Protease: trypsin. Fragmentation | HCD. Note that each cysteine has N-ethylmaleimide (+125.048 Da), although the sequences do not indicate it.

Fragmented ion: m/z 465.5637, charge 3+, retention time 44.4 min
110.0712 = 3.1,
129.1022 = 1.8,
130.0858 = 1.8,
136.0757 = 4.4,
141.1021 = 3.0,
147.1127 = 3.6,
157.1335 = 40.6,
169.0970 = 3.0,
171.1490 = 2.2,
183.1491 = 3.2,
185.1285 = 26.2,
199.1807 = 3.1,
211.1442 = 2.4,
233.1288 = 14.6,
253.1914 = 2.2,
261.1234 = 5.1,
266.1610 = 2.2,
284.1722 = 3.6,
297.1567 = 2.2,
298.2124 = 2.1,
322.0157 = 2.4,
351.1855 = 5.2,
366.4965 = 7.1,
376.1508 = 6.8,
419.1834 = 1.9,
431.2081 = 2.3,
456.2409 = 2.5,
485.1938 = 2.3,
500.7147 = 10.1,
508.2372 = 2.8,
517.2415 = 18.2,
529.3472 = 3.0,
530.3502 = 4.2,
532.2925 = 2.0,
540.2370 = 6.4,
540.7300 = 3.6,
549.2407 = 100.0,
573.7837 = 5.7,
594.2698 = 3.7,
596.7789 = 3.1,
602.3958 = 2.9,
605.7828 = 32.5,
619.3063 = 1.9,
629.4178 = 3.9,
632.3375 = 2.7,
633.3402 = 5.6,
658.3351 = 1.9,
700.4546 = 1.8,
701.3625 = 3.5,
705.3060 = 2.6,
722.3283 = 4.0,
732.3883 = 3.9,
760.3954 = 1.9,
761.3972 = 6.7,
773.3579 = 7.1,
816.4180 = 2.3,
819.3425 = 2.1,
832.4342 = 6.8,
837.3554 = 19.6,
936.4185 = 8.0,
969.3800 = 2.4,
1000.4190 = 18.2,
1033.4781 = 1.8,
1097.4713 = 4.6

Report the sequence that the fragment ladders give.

With m/z 465.5637 and charge 3+, the precursor has a neutral mass of 1393.669 Da.

The y ions, taken from the C-terminus, build up from water plus a proton (19.018):
y1 147.1127: +128.0949 = K
y2 284.1722: +137.0595 = H
y3 431.2081: +147.0359 = M(+15.99)
y4 594.2698: +163.0617 = Y
y5 722.3283: +128.0585 = Q
y6 837.3554: +115.0271 = D
y7 1000.4190: +163.0636 = Y
y8 1097.4713: +97.0523 = P
Gap between the last y ion and the whole peptide (MH+): 297.21 = residues left unassigned

The b series is read from the N-terminus and starts from a proton (1.007):
b2 185.1285: +184.1212 = possibly A + L/I (order not shown)
b3 298.2124: +113.0839 = L/I

These steps get as far as (184.1212 Da)LPYDQYM[Oxidation]HK, leaving the gaps open. I and L are not distinguished.

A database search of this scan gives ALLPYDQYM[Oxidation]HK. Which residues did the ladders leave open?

AL accounts for the 184.1212 gap (calc. 184.121).
The peptide's calculated mass is 1393.670 Da.

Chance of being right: 99%
Fragment matches: y8++ = 549.2407, a2 = 157.1335, y9++ = 605.7828, b2 = 185.1285, y6 = 837.3554, y8-CH4SO++ = 517.2415, y7 = 1000.4190, internal PY-CO = 233.1288, y7++ = 500.7147, y7-CH4SO = 936.4185, y6-CH4SO = 773.3579, y8+++ = 366.4965, internal PYD = 376.1508, y8-H2O++ = 540.2370, y9-CH4SO++ = 573.7837, internal PY = 261.1234, y8 = 1097.4713, Imm-Y = 136.0757, y5 = 722.3283, y4 = 594.2698, y2 = 284.1722, y1 = 147.1127, y8-NH3++ = 540.7300, internal LP-CO = 183.1491, Imm-H = 110.0712, y9-H2O++ = 596.7789, y5-NH3 = 705.3060, internal LP = 211.1442, y3 = 431.2081, y2-H2O = 266.1610, y6-H2O = 819.3425, b3 = 298.2124, y6++ = 419.1834, y5-CH4SO = 658.3351, y8-CH4SO = 1033.4781, y1-NH3 = 130.0858, y1-H2O = 129.1022